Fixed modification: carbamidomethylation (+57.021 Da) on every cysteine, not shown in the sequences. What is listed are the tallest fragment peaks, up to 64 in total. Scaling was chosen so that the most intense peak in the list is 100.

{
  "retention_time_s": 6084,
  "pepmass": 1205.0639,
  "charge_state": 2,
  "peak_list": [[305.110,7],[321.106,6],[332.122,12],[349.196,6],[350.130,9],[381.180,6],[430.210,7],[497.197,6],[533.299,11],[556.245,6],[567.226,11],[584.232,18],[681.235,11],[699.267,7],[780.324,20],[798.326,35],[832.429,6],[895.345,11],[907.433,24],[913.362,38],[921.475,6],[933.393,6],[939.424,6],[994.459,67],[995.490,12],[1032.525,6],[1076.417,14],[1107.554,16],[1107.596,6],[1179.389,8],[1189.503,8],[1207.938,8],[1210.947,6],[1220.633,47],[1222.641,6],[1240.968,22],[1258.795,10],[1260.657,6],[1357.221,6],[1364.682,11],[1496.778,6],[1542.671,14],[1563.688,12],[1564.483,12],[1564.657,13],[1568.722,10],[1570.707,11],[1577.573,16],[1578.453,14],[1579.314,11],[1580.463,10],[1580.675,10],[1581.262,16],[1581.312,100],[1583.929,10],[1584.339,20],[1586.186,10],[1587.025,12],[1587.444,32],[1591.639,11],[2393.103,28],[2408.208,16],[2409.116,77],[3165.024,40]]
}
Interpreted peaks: 533.299 is y4, 907.433 is y7, 994.459 is y8, 1107.554 is y9, 1220.633 is y10, 1496.778 is y12, 350.130 is b3, 497.197 is b4, 584.232 is b5, 699.267 is b6, 798.326 is b7, 913.362 is b8, 1076.417 is b9, 1189.503 is b10, 332.122 is b3-18, 780.324 is b7-18, 895.345 is b8-18, 2409.116 is parent
Proposed peptide: DSFFSDVDYIIISDCVWLSK - 0.99
Elemental formula: C111H161N23O35S
Calculated mass: 2408.1246 Da
Precursor error: -4.7 ppm
Explained intensity: 41%
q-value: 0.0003
Stretches of unproven order: D1-F3, D14-V16, W17-K20

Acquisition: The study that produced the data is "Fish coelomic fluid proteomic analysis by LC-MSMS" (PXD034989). Protein digestion was performed with trypsin. Instrument of acquisition: timsTOF Pro.